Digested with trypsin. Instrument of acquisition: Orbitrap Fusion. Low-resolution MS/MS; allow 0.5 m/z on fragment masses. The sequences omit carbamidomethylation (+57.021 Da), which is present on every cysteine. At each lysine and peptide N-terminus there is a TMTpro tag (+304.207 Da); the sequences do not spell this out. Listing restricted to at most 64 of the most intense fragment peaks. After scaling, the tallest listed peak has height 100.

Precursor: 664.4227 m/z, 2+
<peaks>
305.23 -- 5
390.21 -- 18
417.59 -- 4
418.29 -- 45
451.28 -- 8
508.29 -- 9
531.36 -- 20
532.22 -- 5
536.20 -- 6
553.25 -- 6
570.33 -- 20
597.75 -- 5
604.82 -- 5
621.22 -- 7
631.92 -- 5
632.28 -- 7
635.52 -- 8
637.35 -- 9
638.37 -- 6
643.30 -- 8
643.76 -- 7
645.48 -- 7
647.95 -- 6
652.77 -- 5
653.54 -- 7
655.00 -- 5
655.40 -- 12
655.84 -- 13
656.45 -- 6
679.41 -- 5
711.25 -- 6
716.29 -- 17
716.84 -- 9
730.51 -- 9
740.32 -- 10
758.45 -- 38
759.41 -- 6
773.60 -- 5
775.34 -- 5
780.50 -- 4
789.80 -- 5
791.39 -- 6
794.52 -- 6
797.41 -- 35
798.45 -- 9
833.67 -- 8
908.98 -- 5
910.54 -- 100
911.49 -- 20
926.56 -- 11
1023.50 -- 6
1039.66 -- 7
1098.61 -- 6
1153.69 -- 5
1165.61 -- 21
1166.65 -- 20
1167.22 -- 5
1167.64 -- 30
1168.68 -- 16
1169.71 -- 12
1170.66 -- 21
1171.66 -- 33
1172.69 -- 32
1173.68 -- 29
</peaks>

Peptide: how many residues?
Peptide length = 10 residues.

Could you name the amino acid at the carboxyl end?
The residue is arginine (R).

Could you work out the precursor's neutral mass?
Subtract 1.00728 from the m/z and multiply the result by 2: 1326.831 Da.

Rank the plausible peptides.
IIGGLPALNR
P(correct): 0.99

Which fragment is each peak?
910.54 -> y9, 418.29 -> b1, 758.45 -> b5, 797.41 -> y8, 911.49 -> y9 isotope, 570.33 -> y5 or b3-H2O, 531.36 -> b2, 390.21 -> a1, 655.40 -> parent-H2O++, 926.56 -> b7, 740.32 -> y7, 798.45 -> y8 isotope, 730.51 -> a5, 1039.66 -> b8, 645.48 -> b4, 553.25 -> y5-NH3, 759.41 -> b5 isotope, 1153.69 -> b9, 532.22 -> b2 isotope, 780.50 -> y8-NH3

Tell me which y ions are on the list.
y7, y8 and y9.